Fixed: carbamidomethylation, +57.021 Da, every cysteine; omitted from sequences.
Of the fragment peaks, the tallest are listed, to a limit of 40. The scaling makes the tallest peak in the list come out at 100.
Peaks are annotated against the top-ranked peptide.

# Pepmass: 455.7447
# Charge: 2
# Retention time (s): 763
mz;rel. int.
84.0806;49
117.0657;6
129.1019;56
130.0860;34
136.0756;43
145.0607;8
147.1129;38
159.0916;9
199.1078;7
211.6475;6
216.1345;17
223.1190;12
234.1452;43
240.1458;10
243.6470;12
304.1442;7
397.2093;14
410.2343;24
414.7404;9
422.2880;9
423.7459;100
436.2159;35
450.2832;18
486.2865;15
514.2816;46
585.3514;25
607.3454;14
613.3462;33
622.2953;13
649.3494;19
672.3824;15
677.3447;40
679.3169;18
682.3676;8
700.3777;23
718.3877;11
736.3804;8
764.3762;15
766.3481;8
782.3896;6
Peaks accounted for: 147.1129 [y1 +K], 234.1452 [y2 +S], 397.2093 [y3 +Y], 607.3454 [y5 +PI], 304.1442 [b2 +M[Oxidation]R], 514.2816 [b4 +PI], 677.3447 [b5 +Y], 764.3762 [b6 +S], 129.1019 [y1-H2O], 130.0860 [y1-NH3], 216.1345 [y2-H2O], 240.1458 [b2-CH4SO], 450.2832 [b4-CH4SO], 613.3462 [b5-CH4SO], 700.3777 [b6-CH4SO], 486.2865 [a4], 649.3494 [a5], 736.3804 [a6], 423.7459 [prec-CH4SO 2+], 84.0806 [imm(K-NH3)], 136.0756 [imm(Y)]
Best candidate: M[Oxidation]RPIYSK
Assignment confidence: 99%
PTMs: oxidation on M1 | Calculated mass: 909.4742 Da | Share of listed intensity explained: 73% | Cleavages seen: 4 of 6 | Source protein: Inactive ATP-dependent zinc metalloprotease FTSHI 4 (KIW84_051984, A0A9D4WMH4) | Neutral mass: 909.475 Da

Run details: The sample comes from Lathyrus oleraceus. Sample conditions: material: chloroplast membrane fraction; extract: sucrose gradient membrane fraction, in-gel tryptic digest. The sample was digested using trypsin. The peptides were measured on Orbitrap Eclipse.